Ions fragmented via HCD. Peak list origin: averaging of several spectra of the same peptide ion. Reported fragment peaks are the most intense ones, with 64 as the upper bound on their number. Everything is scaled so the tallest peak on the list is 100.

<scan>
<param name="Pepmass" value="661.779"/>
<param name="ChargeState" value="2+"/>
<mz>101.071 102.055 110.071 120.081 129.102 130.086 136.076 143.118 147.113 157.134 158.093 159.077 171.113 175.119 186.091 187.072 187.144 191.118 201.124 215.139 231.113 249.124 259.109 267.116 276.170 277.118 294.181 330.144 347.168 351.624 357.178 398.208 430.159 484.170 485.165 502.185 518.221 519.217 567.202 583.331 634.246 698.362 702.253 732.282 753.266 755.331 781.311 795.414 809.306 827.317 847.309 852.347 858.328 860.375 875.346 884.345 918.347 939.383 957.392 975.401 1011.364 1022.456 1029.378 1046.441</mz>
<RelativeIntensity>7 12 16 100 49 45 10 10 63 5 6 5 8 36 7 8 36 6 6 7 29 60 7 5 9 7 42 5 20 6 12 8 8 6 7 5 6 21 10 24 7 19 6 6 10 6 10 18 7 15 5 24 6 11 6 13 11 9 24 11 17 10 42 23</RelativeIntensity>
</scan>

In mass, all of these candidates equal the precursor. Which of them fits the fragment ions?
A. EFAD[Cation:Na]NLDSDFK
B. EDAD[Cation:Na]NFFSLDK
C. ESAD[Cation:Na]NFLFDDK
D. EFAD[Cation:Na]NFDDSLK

A, namely EFAD[Cation:Na]NLDSDFK.

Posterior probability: 99%
Peak labels: immonium F (120.081) | y1 (147.113) | a2 (249.124) | y1-H2O (129.102) | y1-NH3 (130.086) | y2 (294.181) | b9 (1029.378) | y8-H2O (957.392) | y9 (1046.441) | b9-H2O (1011.364) | b7 (827.317) | a1 (102.055) | y8 (975.401) | y2-H2O (276.170) | b7-H2O (809.306) | b4 (485.165) | b2-H2O (259.109) | b2 (277.118) | b3-H2O (330.144)